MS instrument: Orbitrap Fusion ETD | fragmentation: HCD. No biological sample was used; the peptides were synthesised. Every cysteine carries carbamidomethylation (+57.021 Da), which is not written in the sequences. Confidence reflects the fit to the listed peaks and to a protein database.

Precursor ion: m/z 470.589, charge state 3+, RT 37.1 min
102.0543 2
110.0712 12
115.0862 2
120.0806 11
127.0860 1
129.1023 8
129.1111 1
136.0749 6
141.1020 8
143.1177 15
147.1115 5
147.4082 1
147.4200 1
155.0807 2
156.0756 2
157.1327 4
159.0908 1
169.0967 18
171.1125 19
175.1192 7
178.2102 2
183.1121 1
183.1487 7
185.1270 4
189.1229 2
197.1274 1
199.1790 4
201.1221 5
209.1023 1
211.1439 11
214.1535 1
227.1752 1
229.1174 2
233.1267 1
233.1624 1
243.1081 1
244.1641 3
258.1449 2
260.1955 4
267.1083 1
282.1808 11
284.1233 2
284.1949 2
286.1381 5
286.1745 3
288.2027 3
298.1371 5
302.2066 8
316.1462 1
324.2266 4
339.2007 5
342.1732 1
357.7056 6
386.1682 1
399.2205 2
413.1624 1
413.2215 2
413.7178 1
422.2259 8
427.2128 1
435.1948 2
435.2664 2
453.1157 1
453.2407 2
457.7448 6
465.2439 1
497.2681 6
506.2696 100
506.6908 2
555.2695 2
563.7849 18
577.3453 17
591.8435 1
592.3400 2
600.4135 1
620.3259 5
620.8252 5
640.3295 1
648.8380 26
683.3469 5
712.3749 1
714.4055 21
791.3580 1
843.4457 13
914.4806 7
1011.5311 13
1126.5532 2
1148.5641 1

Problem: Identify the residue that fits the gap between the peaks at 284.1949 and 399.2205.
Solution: The two peaks differ by 115.0256; this matches aspartate (D), residue mass 115.0269.

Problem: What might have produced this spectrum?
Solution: LGLDPAEHAAFLR
P(correct): 0.99
Competing matches: -

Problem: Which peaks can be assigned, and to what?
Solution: 102.0543 = immonium E; 110.0712 = immonium H; 120.0806 = immonium F; 129.1111 = immonium R; 141.1020 = internal-PA-CO; 143.1177 = a2; 169.0967 = internal-PA; 171.1125 = b2; 175.1192 = y1; 201.1221 = internal-LD-CO; 209.1023 = internal-HA; 229.1174 = internal-LD; 267.1083 = internal-EH; 284.1233 = internal-DPA; 284.1949 = b3; 286.1381 = internal-GLD; 288.2027 = y2; 298.1371 = internal-PAE; 357.7056 = y6++; 399.2205 = b4; 413.1624 = internal-DPAE; 413.2215 = y7-H2O++; 413.7178 = y7-NH3++; 422.2259 = y7++; 427.2128 = internal-HAAF; 435.1948 = internal-PAEH; 435.2664 = y3; 457.7448 = y8++; 497.2681 = y9-H2O++; 506.2696 = y9++; 555.2695 = y10-NH3++; 563.7849 = y10++; 577.3453 = y5; 620.3259 = y11++; 620.8252 = y11++ M+1; 640.3295 = y12-NH3++; 648.8380 = y12++; 714.4055 = y6; 843.4457 = y7; 914.4806 = y8; 1011.5311 = y9; 1126.5532 = y10